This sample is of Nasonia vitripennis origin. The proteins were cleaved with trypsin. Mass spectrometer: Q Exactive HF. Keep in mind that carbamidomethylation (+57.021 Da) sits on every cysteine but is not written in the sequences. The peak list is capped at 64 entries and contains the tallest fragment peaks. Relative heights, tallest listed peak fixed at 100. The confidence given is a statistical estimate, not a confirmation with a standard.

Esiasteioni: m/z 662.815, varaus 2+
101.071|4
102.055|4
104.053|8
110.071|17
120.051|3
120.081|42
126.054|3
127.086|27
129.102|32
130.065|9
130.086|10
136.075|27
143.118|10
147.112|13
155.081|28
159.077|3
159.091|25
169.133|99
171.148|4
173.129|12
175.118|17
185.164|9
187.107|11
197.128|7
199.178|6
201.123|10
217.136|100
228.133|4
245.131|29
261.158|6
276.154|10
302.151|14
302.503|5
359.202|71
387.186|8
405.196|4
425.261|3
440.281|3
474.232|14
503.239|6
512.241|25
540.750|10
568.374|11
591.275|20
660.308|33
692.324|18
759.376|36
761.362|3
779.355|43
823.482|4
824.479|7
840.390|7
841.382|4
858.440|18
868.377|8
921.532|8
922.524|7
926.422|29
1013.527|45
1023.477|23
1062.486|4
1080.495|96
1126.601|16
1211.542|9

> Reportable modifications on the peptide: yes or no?
Negative.

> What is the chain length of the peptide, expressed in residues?
The peptide is 11 residues long.

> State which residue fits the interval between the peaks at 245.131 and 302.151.
The gap amounts to 57.020; the matching residue is glycine (G) at residue mass 57.021.

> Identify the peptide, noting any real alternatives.
- LMGPFSTWEEK | 0.99

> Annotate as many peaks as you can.
102.055: imm E, 104.053: imm M, 120.081: imm F, 127.086: int GP-28, 129.102: y1-18, 130.086: y1-17, 147.112: y1, 155.081: int GP, 159.091: imm W, 217.136: a2, 245.131: b2, 276.154: y2, 302.151: b3, 387.186: y3-18, 405.196: y3, 503.239: y8-18^2, 512.241: y8^2, 540.750: y9^2, 591.275: y4, 692.324: y5, 779.355: y6, 926.422: y7, 1023.477: y8, 1062.486: y9-18, 1080.495: y9, 1211.542: y10
Probable co-eluting peptide: KGVIAVGSDADIVVWDPSR, 3+, precursor 662.02. Ions: 175.118: y1, 359.202: y3, 474.232: y4, 660.308: y5, 759.376: y6, 858.440: y7, 1013.527: b11, 1126.601: b12